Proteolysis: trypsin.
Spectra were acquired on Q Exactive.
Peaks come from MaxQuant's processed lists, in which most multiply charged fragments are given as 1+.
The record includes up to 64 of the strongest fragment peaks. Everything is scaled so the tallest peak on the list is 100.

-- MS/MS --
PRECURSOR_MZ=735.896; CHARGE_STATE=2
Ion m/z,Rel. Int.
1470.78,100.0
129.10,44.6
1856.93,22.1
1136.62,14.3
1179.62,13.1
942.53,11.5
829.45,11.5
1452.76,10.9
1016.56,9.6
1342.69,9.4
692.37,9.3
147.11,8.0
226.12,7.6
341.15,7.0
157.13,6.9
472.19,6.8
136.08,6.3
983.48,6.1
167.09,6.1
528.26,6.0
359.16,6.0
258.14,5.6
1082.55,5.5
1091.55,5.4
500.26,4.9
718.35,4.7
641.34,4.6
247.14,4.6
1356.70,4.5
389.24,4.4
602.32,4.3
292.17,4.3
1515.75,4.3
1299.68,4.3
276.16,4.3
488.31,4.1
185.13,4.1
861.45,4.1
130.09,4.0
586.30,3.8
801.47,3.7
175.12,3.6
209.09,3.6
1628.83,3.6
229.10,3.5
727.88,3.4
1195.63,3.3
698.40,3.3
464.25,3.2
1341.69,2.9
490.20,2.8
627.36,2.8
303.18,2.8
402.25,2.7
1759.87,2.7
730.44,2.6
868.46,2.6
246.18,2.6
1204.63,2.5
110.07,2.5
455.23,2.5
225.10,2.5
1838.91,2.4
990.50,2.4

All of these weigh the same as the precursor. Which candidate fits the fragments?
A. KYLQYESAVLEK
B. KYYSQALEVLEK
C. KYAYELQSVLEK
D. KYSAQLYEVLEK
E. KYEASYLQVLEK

Option B. Matched b and y ions stand at 10 for A, 14 for B, 10 for C, 10 for D and 10 for E.

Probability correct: 99%
Peak assignments: y1-H2O 129.10, y1-NH3 130.09, Y immonium 136.08, y1 147.11, y2-H2O 258.14, y2 276.16, b2 292.17, y3 389.24, b3 455.23, y4 488.31, y6 730.44, y7 801.47, b8 983.48, y9 1016.56, b9 1082.55, y10 1179.62, b10 1195.63, y11 1342.69, p 1470.78